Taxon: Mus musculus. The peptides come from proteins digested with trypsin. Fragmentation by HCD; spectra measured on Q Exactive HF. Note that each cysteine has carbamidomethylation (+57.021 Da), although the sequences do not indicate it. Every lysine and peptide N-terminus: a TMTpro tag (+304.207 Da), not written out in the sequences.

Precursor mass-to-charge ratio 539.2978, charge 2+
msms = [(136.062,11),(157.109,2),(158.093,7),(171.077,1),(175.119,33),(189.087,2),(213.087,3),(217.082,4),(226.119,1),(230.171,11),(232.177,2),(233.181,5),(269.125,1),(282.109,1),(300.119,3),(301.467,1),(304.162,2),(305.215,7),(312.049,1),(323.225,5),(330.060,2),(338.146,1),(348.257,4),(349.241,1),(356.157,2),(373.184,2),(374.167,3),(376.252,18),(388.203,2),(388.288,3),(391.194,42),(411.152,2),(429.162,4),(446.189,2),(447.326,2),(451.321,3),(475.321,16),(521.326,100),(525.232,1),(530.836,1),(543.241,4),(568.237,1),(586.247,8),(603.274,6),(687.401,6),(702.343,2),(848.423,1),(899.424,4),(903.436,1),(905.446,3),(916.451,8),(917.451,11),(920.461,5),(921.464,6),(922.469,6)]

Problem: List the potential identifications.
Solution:
- AVPDSER, 98%

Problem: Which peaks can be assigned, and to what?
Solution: y1-H2O 157.109 | y1-NH3 158.093 | y1 175.119 | internal PDS-H2O 282.109 | internal PDS 300.119 | y2 304.162 | tag ion 305.215 | a1 348.257 | y3-H2O 373.184 | y3-NH3 374.167 | b1 376.252 | y3 391.194 | internal PDSE 429.162 | a2 447.326 | b2 475.321 | y5-NH3 586.247 | y5 603.274 | b4 687.401 | y6 702.343

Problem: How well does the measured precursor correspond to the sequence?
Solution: That is an error of +2.2 ppm, since the calculated m/z is 539.2966.